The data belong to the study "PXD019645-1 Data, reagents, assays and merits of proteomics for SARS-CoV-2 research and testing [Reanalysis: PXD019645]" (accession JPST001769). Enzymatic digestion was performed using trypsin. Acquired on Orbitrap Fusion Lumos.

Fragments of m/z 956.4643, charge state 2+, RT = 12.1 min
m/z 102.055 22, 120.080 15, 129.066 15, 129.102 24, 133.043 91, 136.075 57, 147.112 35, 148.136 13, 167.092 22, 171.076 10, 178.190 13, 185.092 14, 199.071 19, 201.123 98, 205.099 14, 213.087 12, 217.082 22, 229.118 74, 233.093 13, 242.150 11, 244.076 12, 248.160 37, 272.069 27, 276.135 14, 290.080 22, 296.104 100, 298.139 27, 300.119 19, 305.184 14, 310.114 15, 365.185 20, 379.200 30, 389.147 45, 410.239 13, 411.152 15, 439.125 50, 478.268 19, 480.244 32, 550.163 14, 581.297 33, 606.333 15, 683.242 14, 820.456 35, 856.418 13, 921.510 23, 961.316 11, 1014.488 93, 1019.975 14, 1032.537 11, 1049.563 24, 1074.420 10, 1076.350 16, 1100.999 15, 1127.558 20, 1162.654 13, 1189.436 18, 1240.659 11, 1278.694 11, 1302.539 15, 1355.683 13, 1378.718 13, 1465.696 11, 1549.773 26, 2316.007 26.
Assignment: ETSESTDLQTTLQLSMK 0.99
Theoretical neutral mass: 1910.9143 Da
Mass error: -0.1 ppm
Share of listed intensity explained: 18%
Bond coverage: 9 of 16
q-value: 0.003
Observed mass: 1910.914 Da
Residues whose order the peaks leave open: E1-S5, T6-D7, T11-L12, S15-M16
Fragment ions:
ion	m/z
a(1)	102.055
y(1)-18	129.102
y(1)	147.112
b(2)-18	213.087
b(3)-18	300.119
y(3)	365.185
y(4)	478.268
y(5)	606.333
y(7)	820.456
y(8)	921.510
y(9)-17	1032.537
y(9)	1049.563
y(10)	1162.654
y(12)	1378.718